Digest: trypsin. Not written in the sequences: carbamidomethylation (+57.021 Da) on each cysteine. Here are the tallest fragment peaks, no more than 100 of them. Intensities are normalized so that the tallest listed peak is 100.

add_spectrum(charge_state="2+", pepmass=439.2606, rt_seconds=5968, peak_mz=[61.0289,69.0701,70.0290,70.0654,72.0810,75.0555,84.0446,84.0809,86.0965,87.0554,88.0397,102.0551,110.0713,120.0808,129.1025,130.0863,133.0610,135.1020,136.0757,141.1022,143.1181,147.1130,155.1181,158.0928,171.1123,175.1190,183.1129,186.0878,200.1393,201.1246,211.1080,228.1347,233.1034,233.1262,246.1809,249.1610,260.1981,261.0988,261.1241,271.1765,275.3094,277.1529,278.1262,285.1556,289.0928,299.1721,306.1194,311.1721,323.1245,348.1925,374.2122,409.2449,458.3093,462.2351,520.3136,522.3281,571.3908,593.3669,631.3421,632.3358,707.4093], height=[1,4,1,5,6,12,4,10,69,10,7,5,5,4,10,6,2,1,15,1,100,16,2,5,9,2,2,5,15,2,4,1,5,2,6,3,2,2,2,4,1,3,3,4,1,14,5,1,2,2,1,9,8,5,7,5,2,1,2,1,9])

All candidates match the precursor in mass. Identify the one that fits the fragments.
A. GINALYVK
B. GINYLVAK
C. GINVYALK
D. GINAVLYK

GINALYVK, choice A. Matched fragment ions of the b and y series: 9 for A, 5 for B, 6 for C and 6 for D.

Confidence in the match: 0.99
Interpreted peaks: V immonium 72.0810, K-NH3 immonium 84.0809, L/I immonium 86.0965, N immonium 87.0554, y1-H2O 129.1025, y1-NH3 130.0863, Y immonium 136.0757, a2 143.1181, y1 147.1130, int(NA-CO) 158.0928, b2 171.1123, int(NA) 186.0878, int(IN-CO) 200.1393, int(IN) 228.1347, y2 246.1809, int(LY-CO) 249.1610, int(LY) 277.1529, b3 285.1556, int(INA) 299.1721, int(ALY) 348.1925, y3 409.2449, int(NALY) 462.2351, y4 522.3281, y5 593.3669, b6 632.3358, y6 707.4093